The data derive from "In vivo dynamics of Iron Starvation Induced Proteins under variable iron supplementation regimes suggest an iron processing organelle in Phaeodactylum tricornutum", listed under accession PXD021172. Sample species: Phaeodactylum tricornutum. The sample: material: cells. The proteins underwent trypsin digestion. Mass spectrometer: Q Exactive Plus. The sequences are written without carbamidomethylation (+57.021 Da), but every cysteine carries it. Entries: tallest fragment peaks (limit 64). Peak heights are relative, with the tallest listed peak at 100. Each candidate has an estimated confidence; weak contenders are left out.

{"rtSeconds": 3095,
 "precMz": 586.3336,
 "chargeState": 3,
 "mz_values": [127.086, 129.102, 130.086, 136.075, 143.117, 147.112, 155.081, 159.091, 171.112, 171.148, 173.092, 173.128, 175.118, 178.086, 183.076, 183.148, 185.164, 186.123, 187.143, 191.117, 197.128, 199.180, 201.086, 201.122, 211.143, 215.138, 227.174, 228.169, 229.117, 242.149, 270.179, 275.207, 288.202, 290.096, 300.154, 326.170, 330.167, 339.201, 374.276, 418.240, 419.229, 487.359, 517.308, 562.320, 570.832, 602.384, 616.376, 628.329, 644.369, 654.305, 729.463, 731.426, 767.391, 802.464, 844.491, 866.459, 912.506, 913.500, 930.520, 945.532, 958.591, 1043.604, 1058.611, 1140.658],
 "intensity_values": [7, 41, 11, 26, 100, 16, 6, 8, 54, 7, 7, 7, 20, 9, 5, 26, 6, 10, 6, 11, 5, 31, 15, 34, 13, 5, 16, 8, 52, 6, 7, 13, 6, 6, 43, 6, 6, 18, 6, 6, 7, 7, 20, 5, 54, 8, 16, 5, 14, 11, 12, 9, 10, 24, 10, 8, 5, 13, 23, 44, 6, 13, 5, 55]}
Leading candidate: AVVEAFPLQAEDIVKK 0.99
Elemental formula: C81H133N19O24
Theoretical neutral mass: 1755.9771 Da
Precursor mass error: +1.1 ppm
Matched intensity: 67%
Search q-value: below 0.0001
Protein's organism: Phaeodactylum tricornutum
Explained peaks: 129.102 = y1-H2O, 130.086 = y1-NH3, 143.117 = a2, 147.112 = y1, 171.112 = b2, 173.092 = internal-EA-CO, 183.076 = internal-EA-H2O, 183.148 = internal-PL-CO, 201.086 = internal-EA, 201.122 = internal-VE-CO, 211.143 = internal-PL, 228.169 = internal-VK, 229.117 = internal-VE, 242.149 = internal-LQ, 270.179 = b3, 275.207 = y2, 300.154 = internal-VEA, 339.201 = internal-PLQ, 374.276 = y3, 487.359 = y4, 562.320 = y10-NH3++, 570.832 = y10++, 602.384 = y5, 644.369 = y11++, 654.305 = internal-PLQAED, 731.426 = y6, 802.464 = y7, 912.506 = y8-H2O, 913.500 = y8-NH3, 930.520 = y8, 1043.604 = y9, 1140.658 = y10